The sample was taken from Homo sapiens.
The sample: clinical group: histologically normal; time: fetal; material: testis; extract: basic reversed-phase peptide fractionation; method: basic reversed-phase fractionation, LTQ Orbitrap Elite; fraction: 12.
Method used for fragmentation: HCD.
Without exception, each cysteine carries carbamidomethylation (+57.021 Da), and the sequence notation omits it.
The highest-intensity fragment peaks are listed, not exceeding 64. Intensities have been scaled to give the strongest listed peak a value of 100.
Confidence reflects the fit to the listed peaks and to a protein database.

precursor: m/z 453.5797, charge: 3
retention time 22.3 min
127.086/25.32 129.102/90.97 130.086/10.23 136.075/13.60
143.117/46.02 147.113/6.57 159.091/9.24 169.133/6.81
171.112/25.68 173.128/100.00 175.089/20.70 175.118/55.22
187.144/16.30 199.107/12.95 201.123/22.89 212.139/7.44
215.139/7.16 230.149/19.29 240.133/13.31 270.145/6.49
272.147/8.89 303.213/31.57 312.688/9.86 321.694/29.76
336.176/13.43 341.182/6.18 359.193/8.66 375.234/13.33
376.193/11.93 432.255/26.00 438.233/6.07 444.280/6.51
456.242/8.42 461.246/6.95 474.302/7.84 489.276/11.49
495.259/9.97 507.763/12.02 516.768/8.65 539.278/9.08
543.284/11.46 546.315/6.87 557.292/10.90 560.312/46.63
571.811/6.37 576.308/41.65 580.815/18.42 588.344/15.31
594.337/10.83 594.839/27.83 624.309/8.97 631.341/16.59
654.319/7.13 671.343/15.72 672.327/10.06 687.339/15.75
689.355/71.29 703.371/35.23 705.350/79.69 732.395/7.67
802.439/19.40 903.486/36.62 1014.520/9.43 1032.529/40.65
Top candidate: PTKETIEQEKR
Probability correct: 0.99
Other contenders: nothing close
Mods: none
Mass error: -2.1 ppm
Intensity explained: 45%
Backbone bonds with an ion: 10 of 10
Residues the ladder does not order: none
Explained peaks: 175.118 y1 | 303.213 y2 | 432.255 y3 | 560.312 y4 | 689.355 y5 | 802.439 y6 | 903.486 y7 | 1032.529 y8 | 516.768 y8++ | 580.815 y9++ | 631.341 y10++ | 199.107 b2 | 456.242 b4 | 557.292 b5 | 543.284 y4-NH3 | 272.147 y4-NH3++ | 671.343 y5-H2O | 672.327 y5-NH3 | 336.176 y5-H2O++ | 1014.520 y8-H2O | 507.763 y8-H2O++ | 571.811 y9-H2O++ | 438.233 b4-H2O | 539.278 b5-H2O | 270.145 b5-H2O++ | 171.112 a2 | 187.144 int TI-CO | 212.139 int TK-H2O | 215.139 int TI | 230.149 int TK | 341.182 int TKE-H2O | 359.193 int TKE